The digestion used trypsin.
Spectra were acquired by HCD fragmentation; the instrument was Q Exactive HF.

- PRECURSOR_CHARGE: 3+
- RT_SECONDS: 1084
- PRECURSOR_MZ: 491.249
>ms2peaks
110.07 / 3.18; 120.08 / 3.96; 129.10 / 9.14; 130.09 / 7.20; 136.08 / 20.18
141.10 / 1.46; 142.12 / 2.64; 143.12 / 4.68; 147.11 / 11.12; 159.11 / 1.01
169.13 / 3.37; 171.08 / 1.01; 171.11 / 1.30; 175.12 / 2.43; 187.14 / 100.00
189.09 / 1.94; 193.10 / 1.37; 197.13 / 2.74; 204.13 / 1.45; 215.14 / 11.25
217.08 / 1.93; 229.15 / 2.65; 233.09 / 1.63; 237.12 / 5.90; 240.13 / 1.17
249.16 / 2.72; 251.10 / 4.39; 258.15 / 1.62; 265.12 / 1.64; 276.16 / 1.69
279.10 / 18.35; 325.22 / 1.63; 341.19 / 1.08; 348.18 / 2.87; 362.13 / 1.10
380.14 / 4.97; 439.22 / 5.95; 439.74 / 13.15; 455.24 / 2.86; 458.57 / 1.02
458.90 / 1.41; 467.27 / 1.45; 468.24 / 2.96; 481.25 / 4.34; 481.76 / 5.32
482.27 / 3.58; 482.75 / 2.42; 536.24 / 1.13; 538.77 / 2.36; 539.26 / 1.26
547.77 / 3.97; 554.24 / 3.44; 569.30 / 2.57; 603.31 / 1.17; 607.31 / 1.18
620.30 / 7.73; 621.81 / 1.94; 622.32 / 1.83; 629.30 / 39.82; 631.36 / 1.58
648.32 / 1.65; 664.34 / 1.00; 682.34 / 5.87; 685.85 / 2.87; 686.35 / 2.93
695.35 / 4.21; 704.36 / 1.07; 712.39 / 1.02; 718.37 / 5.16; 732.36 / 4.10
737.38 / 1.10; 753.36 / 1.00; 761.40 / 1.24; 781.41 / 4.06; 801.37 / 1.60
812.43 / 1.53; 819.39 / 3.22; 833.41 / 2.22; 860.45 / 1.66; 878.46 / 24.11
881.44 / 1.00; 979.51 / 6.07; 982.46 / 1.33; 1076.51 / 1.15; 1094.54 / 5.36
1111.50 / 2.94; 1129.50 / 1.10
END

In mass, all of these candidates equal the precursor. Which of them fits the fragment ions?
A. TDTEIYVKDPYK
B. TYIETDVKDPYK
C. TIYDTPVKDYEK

The peptide is TIYDTPVKDYEK (C).

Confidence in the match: firm
Ion assignments: {"a2+": 187.14, "y10++": 629.30, "y7+": 878.46, "immonium Y": 136.08, "internal YD": 279.10, "y7++": 439.74, "b2+": 215.14, "y1+": 147.11, "y1-H2O+": 129.10, "y10-H2O++": 620.30, "y1-NH3+": 130.09, "y8+": 979.51, "y3+": 439.22, "y5+": 682.34, "y9+": 1094.54, "internal YDT": 380.14, "internal YD-CO": 251.10, "y8-H2O++": 481.25, "internal PVKDYE": 732.36, "y6+": 781.41, "y9++": 547.77, "y4+": 554.24, "y11++ M+1": 686.35, "y11++": 685.85, "b2-H2O+": 197.13, "y9-H2O++": 538.77, "internal DT-CO": 189.09, "internal DT": 217.08, "y2+": 276.16, "y7-H2O+": 860.45, "internal PVK": 325.22, "y2-H2O+": 258.15, "y9-NH3++": 539.26, "internal PVKDY": 603.31, "y4-H2O+": 536.24, "internal YDT-H2O": 362.13}